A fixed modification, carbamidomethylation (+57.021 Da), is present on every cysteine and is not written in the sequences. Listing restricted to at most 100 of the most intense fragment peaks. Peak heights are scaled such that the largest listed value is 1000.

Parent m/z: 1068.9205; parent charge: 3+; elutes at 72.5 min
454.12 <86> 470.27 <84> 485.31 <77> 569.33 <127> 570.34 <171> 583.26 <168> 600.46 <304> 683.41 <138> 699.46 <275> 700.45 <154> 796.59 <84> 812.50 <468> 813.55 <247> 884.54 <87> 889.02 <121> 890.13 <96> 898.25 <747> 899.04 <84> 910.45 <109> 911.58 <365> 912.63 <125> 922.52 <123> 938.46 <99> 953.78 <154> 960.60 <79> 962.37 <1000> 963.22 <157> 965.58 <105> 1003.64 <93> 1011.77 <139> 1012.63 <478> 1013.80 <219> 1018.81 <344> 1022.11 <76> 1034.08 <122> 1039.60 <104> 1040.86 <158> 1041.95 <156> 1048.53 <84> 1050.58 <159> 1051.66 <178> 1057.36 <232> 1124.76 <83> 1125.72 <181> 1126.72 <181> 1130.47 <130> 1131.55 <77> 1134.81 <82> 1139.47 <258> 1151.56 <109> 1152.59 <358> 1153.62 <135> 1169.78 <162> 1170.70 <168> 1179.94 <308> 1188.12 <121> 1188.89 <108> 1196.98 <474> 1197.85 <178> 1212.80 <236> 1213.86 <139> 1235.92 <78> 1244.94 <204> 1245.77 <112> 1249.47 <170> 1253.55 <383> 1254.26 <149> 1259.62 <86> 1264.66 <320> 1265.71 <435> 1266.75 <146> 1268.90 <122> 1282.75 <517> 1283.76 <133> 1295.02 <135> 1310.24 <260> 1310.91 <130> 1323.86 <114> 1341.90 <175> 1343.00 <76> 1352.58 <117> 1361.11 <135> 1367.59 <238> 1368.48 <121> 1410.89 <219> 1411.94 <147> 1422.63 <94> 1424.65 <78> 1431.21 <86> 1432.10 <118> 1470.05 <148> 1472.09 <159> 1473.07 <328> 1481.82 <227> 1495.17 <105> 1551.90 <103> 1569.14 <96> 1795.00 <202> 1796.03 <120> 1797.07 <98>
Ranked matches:
  QSQQDLIDQLLKPEVQESLTVLVDQLPK (confidence 0.99)
Molecular formula: C141H238N36O48; Calculated monoisotopic mass: 3203.7289 Da; Intensity explained: 56%; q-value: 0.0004; Observed mass: 3203.740 Da
Interpreted peaks:
485.31 → y4
569.33 → b5-H2O
600.46 → y5
683.41 → b6-NH3
699.46 → y6
812.50 → y7
898.25 → y16++
910.45 → b8-H2O
911.58 → y8
912.63 → y8 M+1
962.37 → y17++
1012.63 → y9
1013.80 → y9 M+1
1018.81 → y18++
1040.86 → b18++
1125.72 → y10
1139.47 → y20++
1152.59 → b10-NH3
1153.62 → b10-NH3 M+1
1169.78 → b10
1196.98 → y21++
1212.80 → y11
1213.86 → y11 M+1
1253.55 → y22++ or b22++
1264.66 → b11-H2O
1265.71 → b11-NH3
1266.75 → b11-NH3 M+1
1282.75 → b11
1283.76 → b11 M+1
1323.86 → y12-H2O
1341.90 → y12
1343.00 → y12 M+1
1361.11 → b24++
1367.59 → y24++
1410.89 → b12
1411.94 → b12 M+1
1424.65 → b25++
1551.90 → y14-NH3
1795.00 → y16
1796.03 → y16 M+1

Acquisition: Derived from Bacillus subtilis subsp. subtilis str. 168. Digestion protease: trypsin. Dissociation method: CID. The fragment scans are low resolution (about ±0.5 m/z).